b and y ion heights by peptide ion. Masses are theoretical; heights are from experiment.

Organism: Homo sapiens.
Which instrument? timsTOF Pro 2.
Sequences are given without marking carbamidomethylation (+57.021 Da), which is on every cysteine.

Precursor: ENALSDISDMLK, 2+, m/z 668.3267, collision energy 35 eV
<pre>
• (244.093, 384) = b(2)
• (260.197, 999) = y(2)
• (315.130, 676) = b(3)
• (593.296, 284) = y(5)
• (706.380, 359) = y(6)
• (821.407, 181) = y(7)
• (830.389, 320) = b(8)
• (908.439, 532) = y(8)
• (1021.523, 248) = y(9)
• (1092.561, 365) = y(10)
</pre>

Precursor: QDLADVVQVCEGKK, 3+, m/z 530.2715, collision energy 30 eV
<pre>
• (357.177, 417) = b(3)
• (428.214, 645) = b(4)
• (461.272, 438) = y(4)
• (474.253, 527) = y(8)++
• (523.787, 578) = y(9)++
• (543.241, 999) = b(5)
• (581.300, 561) = y(10)++
• (616.819, 599) = y(11)++
• (621.302, 346) = y(5)
• (642.309, 738) = b(6)
• (720.371, 539) = y(6)
• (741.378, 514) = b(7)
• (848.429, 46) = y(7)
• (947.498, 616) = y(8)
• (1046.566, 304) = y(9)
• (1232.630, 333) = y(11)
• (1257.578, 413) = b(11)
</pre>

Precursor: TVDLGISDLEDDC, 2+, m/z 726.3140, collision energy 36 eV
<pre>
• (294.075, 398) = y(2)
• (316.150, 771) = b(3)
• (409.102, 727) = y(3)
• (429.234, 703) = b(4)
• (486.256, 441) = b(5)
• (538.145, 548) = y(4)
• (599.340, 664) = b(6)
• (651.229, 373) = y(5)
• (686.372, 999) = b(7)
• (766.256, 276) = y(6)
• (801.399, 519) = b(8)
• (853.288, 402) = y(7)
• (966.372, 597) = y(8)
• (1023.394, 252) = y(9)
• (1043.526, 354) = b(10)
• (1136.478, 694) = y(10)
• (1158.552, 417) = b(11)
• (1273.579, 102) = b(12)
</pre>

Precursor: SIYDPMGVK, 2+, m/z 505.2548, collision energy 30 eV
<pre>
• (303.203, 295) = y(3)
• (479.214, 429) = b(4)
• (531.296, 594) = y(5)
• (646.323, 662) = y(6)
• (809.386, 999) = y(7)
• (922.470, 226) = y(8)
</pre>

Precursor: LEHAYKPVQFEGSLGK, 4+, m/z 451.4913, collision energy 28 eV
<pre>
• (204.134, 386) = y(2)
• (231.140, 465) = y(5)++
• (317.218, 565) = y(3)
• (369.195, 296) = y(7)++
• (371.698, 703) = b(6)++
• (380.193, 410) = b(3)
• (404.250, 472) = y(4)
• (451.230, 448) = b(4)
• (461.272, 999) = y(5)
• (533.788, 630) = b(9)++
• (590.314, 227) = y(6)
• (607.322, 582) = b(10)++
• (614.293, 369) = b(5)
• (712.383, 475) = y(13)++
• (737.383, 393) = y(7)
• (742.388, 561) = b(6)
• (839.441, 310) = b(7)
• (845.433, 96) = y(15)++
• (1066.568, 324) = b(9)
</pre>

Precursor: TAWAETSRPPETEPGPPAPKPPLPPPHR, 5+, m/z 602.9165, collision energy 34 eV
<pre>
• (302.172, 443) = y(5)++
• (359.171, 236) = b(3)
• (409.231, 460) = y(3)
• (430.208, 318) = b(4)
• (455.767, 463) = y(8)++
• (506.283, 661) = y(4)
• (519.814, 554) = y(9)++
• (559.251, 219) = b(5)
• (568.340, 375) = y(10)++
• (603.336, 712) = y(5)
• (603.859, 556) = y(11)++
• (652.385, 329) = y(12)++
• (700.912, 284) = y(13)++
• (716.420, 352) = y(6)
• (729.422, 491) = y(14)++
• (777.949, 505) = y(15)++
• (813.473, 400) = y(7)
• (854.402, 159) = b(16)++
• (903.432, 207) = b(8)
• (910.526, 999) = y(8)
• (1000.485, 224) = b(9)
• (1038.621, 369) = y(9)
• (1099.547, 156) = b(21)++
• (1135.673, 88) = y(10)
</pre>

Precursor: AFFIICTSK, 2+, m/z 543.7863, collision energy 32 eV
<pre>
• (335.193, 409) = y(3)
• (366.181, 845) = b(3)
• (495.223, 521) = y(4)
• (608.307, 999) = y(5)
• (721.391, 393) = y(6)
• (868.460, 361) = y(7)
</pre>

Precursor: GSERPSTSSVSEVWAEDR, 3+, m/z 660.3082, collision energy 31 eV
<pre>
• (290.146, 56) = y(2)
• (338.656, 290) = y(5)++
• (388.190, 222) = y(6)++
• (401.688, 195) = b(8)++
• (419.188, 167) = y(3)
• (445.204, 316) = b(9)++
• (490.226, 613) = y(4)
• (494.738, 214) = b(10)++
• (496.228, 376) = y(8)++
• (538.254, 237) = b(11)++
• (545.762, 306) = y(9)++
• (602.776, 430) = b(12)++
• (652.310, 331) = b(13)++
• (676.305, 999) = y(5)
• (683.318, 205) = y(12)++
• (715.337, 138) = b(7)
• (745.350, 222) = b(14)++
• (775.360, 187) = y(14)++
• (775.373, 125) = y(6)
• (802.369, 166) = b(8)
• (845.389, 75) = b(16)++
• (889.401, 189) = b(9)
• (904.416, 152) = y(7)
• (988.469, 189) = b(10)
• (991.448, 217) = y(8)
• (1075.501, 32) = b(11)
• (1090.516, 100) = y(9)
• (1204.544, 231) = b(12)
</pre>

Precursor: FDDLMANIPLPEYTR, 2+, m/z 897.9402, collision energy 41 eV
<pre>
• (263.103, 999) = b(2)
• (378.130, 903) = b(3)
• (491.214, 497) = b(4)
• (568.273, 588) = y(4)
• (622.254, 406) = b(5)
• (665.325, 253) = y(5)
• (693.291, 473) = b(6)
• (778.409, 406) = y(6)
• (807.334, 794) = b(7)
• (875.462, 870) = y(7)
• (920.418, 712) = b(8)
• (988.546, 535) = y(8)
• (1102.589, 186) = y(9)
• (1173.626, 392) = y(10)
</pre>